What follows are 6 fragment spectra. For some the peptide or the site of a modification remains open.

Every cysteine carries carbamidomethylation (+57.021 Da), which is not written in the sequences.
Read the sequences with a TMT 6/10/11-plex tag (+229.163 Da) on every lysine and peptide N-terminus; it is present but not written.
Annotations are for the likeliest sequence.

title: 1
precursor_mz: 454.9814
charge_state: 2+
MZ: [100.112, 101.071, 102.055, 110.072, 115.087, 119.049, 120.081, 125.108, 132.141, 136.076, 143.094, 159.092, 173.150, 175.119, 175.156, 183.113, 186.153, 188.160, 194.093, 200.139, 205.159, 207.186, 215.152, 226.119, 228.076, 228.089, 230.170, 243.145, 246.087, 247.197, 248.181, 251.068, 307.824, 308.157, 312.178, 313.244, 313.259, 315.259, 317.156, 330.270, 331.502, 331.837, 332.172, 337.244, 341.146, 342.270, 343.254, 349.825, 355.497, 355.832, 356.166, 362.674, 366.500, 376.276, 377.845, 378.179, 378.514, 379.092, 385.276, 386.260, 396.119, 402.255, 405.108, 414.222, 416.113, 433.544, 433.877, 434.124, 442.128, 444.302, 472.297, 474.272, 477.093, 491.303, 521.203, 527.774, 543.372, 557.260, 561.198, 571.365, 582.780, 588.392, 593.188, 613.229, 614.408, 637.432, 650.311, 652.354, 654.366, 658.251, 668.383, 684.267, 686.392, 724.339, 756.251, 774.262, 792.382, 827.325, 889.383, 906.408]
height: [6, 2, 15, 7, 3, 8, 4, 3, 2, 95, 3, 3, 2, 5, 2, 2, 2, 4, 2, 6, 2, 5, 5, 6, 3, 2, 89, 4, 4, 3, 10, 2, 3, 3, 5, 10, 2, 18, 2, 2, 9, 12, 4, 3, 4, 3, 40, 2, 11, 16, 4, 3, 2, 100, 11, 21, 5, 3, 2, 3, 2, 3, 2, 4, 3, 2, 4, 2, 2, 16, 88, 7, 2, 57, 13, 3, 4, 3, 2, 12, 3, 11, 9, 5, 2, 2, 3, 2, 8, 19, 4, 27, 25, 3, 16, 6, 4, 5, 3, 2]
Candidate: not identified

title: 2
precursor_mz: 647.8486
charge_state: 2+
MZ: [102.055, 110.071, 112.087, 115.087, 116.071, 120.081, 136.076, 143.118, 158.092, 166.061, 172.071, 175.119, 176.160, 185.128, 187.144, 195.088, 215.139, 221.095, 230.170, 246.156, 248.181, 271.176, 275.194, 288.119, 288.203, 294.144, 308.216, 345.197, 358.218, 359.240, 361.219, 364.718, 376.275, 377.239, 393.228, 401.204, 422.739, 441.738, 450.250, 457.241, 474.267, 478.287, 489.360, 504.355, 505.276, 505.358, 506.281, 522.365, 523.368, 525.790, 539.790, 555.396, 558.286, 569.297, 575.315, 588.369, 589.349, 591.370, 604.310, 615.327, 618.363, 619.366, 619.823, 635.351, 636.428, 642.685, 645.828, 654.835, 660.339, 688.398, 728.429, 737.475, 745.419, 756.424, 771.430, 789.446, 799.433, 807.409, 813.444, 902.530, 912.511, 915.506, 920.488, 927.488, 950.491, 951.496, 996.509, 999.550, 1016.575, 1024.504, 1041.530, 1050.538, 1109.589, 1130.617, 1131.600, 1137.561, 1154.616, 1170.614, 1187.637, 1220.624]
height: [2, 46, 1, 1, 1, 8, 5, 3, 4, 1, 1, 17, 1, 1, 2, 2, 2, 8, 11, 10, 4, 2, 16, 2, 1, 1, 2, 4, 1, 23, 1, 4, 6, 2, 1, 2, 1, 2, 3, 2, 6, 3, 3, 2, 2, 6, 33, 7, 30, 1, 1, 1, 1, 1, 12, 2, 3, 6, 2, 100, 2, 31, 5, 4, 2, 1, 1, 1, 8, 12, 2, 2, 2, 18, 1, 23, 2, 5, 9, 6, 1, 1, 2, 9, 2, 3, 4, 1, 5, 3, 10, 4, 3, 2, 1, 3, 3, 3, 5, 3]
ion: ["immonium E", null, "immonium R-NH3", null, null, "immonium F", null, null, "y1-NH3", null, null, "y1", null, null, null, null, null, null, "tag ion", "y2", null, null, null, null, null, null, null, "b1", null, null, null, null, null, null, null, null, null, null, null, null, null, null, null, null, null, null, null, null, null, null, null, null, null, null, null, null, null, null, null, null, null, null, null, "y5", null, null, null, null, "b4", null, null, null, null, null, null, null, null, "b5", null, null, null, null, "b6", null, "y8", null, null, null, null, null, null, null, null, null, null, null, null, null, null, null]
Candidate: DLSDFIEAR, probability 55%; alternatively something unlisted, probability 45%

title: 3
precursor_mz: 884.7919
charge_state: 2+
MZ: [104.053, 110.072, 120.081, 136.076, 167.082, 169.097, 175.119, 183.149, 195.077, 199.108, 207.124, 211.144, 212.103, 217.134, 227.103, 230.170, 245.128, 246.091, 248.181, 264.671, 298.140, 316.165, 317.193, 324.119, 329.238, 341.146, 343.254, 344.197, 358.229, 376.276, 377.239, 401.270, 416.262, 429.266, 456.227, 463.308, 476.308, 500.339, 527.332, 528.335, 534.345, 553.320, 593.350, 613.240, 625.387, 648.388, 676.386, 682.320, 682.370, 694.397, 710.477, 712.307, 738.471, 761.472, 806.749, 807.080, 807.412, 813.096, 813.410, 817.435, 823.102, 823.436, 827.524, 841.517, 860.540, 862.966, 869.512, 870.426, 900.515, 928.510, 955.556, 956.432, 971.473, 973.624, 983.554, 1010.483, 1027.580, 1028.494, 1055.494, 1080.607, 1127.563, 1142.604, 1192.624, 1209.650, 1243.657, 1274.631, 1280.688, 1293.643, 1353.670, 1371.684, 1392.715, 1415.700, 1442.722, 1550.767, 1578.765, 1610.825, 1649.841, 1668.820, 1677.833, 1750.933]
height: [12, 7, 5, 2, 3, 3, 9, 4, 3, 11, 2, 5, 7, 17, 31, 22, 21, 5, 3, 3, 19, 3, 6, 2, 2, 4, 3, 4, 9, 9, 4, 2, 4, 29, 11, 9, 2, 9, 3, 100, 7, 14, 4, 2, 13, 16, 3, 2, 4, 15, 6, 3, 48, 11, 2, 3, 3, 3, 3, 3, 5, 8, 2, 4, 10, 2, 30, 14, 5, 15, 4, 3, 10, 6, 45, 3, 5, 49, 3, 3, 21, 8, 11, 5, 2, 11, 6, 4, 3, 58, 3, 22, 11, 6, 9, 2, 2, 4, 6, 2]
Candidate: unidentified

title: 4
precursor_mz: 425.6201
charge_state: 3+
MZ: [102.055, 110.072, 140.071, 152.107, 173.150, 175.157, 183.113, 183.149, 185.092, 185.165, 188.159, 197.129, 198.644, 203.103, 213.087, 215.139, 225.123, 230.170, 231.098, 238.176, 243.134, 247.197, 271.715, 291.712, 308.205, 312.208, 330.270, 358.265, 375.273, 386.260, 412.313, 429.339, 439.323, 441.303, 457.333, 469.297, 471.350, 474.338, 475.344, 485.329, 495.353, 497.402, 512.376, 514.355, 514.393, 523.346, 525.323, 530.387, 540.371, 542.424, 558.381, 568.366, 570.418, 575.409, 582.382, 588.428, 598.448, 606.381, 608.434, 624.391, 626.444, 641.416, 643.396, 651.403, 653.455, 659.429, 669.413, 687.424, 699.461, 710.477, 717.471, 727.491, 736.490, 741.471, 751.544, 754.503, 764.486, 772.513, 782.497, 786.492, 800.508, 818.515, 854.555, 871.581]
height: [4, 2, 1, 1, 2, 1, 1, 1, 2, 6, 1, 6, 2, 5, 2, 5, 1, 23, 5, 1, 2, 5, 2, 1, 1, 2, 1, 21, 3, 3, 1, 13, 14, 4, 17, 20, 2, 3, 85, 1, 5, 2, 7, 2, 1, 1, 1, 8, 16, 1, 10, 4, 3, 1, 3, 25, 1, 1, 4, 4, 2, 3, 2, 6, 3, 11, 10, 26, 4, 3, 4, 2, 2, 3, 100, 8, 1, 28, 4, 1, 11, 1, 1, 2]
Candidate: no peptide assigned

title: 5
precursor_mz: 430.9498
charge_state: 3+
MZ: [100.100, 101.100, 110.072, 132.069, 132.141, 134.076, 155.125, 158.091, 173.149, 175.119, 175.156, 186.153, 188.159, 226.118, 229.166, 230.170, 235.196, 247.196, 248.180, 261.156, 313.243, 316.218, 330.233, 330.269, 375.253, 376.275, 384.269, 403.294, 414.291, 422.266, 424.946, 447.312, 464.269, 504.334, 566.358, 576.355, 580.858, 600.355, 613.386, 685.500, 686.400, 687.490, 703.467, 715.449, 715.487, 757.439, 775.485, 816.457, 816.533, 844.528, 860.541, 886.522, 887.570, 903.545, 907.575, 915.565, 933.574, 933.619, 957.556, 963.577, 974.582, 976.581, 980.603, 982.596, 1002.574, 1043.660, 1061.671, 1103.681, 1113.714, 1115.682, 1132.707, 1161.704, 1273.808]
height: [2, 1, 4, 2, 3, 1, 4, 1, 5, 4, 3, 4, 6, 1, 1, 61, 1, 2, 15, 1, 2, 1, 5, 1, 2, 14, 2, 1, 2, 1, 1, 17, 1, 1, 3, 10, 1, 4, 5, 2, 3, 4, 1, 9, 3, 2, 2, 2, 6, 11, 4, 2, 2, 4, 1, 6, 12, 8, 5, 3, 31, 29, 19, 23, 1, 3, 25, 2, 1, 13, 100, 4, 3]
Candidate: unidentified

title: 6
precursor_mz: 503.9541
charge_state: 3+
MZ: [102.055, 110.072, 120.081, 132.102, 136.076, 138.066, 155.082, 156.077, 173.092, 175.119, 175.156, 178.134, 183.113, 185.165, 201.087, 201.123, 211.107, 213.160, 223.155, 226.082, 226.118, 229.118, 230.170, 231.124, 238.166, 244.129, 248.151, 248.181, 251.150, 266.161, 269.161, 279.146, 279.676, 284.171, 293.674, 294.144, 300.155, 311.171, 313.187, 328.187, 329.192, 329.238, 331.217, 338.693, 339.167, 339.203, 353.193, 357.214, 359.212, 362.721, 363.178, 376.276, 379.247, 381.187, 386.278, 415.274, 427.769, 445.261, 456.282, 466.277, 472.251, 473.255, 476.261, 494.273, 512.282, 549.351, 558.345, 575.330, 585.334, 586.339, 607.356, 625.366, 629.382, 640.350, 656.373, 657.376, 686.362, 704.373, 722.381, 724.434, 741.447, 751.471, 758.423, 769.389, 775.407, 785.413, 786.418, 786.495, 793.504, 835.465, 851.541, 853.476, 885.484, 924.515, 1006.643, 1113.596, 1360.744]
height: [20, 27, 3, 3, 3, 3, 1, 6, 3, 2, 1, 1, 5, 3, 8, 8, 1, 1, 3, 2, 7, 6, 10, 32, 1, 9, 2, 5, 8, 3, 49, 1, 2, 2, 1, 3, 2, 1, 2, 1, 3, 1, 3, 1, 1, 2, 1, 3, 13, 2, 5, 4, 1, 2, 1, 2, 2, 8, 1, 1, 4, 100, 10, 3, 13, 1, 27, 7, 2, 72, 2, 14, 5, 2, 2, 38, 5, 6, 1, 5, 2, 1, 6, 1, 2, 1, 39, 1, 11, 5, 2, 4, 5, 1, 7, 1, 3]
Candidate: no confident match

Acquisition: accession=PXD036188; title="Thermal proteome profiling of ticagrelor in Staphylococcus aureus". Organism: Staphylococcus aureus. Two-dimensional thermal proteome profiling (temperature and ticagrelor concentration) was used to find proteins whose stability or abundance changes when Staphylococcus aureus lysate or live cells are exposed to the antiplatelet drug ticagrelor. This was part of a study of drug combinations in Gram-positive bacteria, where ticagrelor synergised with cationic antibiotics. Protein cleavage by trypsin. The mass spectrometer was Q Exactive.